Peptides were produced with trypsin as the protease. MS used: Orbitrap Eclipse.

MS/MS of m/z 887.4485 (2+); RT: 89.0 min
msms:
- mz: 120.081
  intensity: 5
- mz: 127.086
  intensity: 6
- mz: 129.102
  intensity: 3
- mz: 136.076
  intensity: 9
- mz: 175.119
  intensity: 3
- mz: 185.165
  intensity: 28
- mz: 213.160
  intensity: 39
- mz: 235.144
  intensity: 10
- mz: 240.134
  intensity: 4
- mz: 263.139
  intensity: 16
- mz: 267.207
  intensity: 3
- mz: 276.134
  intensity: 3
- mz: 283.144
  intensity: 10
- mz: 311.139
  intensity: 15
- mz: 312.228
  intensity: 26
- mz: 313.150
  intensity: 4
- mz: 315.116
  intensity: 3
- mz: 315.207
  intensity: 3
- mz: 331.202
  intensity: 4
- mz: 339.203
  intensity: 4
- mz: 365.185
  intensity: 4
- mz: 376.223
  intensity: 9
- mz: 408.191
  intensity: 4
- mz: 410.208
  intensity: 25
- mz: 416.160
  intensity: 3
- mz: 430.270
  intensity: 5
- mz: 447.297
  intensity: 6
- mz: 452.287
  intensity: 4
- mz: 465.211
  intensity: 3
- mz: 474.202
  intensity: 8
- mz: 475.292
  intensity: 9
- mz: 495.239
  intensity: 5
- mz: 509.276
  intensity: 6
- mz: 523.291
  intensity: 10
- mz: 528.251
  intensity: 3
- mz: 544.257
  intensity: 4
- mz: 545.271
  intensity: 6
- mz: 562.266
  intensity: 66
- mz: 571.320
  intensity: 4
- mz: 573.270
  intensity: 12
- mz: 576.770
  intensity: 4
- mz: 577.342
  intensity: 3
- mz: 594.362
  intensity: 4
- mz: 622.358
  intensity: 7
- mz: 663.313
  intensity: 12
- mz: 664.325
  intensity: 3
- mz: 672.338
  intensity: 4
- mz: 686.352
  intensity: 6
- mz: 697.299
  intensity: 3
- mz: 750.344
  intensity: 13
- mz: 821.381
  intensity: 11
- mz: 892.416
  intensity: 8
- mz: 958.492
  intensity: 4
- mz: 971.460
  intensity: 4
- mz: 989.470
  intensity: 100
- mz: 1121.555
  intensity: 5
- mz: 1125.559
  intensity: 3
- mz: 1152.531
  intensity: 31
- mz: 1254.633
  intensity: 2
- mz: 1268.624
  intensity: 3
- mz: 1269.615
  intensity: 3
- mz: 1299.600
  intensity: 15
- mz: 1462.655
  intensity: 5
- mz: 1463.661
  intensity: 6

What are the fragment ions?
y(3): 408.191
y(4): 465.211
y(5): 562.266
y(6): 663.313
y(7): 750.344
y(8): 821.381
y(9): 892.416
y(10): 989.470
y(10) 2+: 495.239
y(11): 1152.531
y(11) 2+: 576.770
y(12): 1299.600
y(13): 1462.655
b(2): 213.160
b(3): 312.228
b(4): 475.292
b(5): 622.358
y(1)-H2O: 129.102
y(5)-H2O: 544.257
y(10)-H2O: 971.460
a(2): 185.165
a(4): 447.297
a(5): 594.362
internal-VY-CO: 235.144
internal-PAA: 240.134
internal-VY: 263.139
internal-YF-CO: 283.144
internal-YF: 311.139
internal-IVY: 376.223
internal-VYF: 410.208
internal-TPGC(+57.02): 416.160
internal-YFY: 474.202
internal-IVYF: 523.291
internal-VYFY: 573.270
immonium F: 120.081
immonium Y: 136.076
y(13) 13C: 1463.661

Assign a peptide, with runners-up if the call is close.
VIVYFYPAASTPGC(+57.02)TK (confident)

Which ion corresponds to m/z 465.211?
m/z 465.211 represents y(4), namely the last 4 residues (GCTK), charge 1+.

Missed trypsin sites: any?
Zero.

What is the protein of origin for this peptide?
Putative peroxiredoxin Rv2521 (bcp, P9WIE1), residues 36 to 51.

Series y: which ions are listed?
y3, y4, y5, y6, y7, y8, y9, y10, y11, y12 and y13.